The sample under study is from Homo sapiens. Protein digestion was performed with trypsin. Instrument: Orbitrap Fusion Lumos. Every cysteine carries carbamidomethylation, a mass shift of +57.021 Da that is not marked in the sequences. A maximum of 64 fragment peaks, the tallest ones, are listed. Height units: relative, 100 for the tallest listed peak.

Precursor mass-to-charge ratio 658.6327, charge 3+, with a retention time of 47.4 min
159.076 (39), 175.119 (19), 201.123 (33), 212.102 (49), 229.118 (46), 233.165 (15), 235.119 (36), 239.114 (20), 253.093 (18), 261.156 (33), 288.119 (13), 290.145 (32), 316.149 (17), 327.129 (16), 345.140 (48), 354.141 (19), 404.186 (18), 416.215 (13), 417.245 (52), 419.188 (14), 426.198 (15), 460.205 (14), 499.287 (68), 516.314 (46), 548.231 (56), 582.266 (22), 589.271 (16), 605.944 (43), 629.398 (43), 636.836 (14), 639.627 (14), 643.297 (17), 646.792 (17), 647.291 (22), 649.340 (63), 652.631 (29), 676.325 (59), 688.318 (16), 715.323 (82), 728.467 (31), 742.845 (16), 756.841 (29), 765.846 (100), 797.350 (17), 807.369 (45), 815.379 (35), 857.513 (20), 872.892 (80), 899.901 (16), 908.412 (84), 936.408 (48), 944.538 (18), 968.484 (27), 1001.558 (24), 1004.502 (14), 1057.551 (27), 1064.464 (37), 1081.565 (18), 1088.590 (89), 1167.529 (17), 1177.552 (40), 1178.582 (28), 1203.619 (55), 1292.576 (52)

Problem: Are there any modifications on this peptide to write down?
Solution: Yes, it carries formylation on S16.

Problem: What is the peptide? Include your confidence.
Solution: {"GTADVTHDLQEMKEES[+27.9949]R": 0.90}

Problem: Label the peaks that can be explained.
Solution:
159.076,b2
175.119,y1
201.123,int. VT
212.102,b3-18
229.118,int. DL
239.114,int. TH
253.093,int. HD
288.119,int. TAD
290.145,y2
316.149,int. DVT
327.129,b4-18
345.140,b4
354.141,int. THD
404.186,y6^2
419.188,y3
426.198,b5-18
548.231,y4
582.266,y14^3
605.944,y15^3
639.627,y16^3
646.792,y10^2
647.291,y10^2+i
652.631,parent-18^3
676.325,y5
715.323,y11^2
756.841,y12-18^2
765.846,y12^2
807.369,y6
815.379,y13^2
872.892,y14^2
899.901,y15-17^2
908.412,y15^2
936.408,y7
1064.464,y8
1167.529,b11
1177.552,y9
1292.576,y10